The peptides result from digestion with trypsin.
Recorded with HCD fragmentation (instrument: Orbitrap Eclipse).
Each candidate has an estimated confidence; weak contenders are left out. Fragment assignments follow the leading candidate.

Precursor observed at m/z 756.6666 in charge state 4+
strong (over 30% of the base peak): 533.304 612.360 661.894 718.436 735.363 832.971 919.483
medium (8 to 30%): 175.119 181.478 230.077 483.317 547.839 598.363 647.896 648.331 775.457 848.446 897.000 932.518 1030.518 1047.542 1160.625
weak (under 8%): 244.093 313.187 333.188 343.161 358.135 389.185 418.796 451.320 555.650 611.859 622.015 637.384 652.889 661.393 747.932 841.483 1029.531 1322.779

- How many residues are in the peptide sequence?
  It contains 22 residues.

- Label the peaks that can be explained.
  175.119  y1
230.077  internal-ND
244.093  internal-DQ
313.187  internal-QAL
333.188  y3
343.161  internal-IND
358.135  internal-NDQ
418.796  b2++
483.317  b3++
533.304  y5
547.839  b4++
612.360  b5++
648.331  y6
652.889  b6-H2O++
661.894  b6++
718.436  b7++
735.363  y7
775.457  b8++
832.971  b9++
848.446  y8
897.000  b10++
919.483  y9
932.518  b11++
1029.531  y10-H2O
1030.518  y10-NH3
1047.542  y10
1160.625  y11
1322.779  b6

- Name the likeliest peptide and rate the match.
  [+304.2071]-K[+304.2071]VEEEVINDQALQALSDSLGTR - 99%

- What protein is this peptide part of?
  Calpastatin (Cast, P51125, Mus musculus), residues 360 to 381.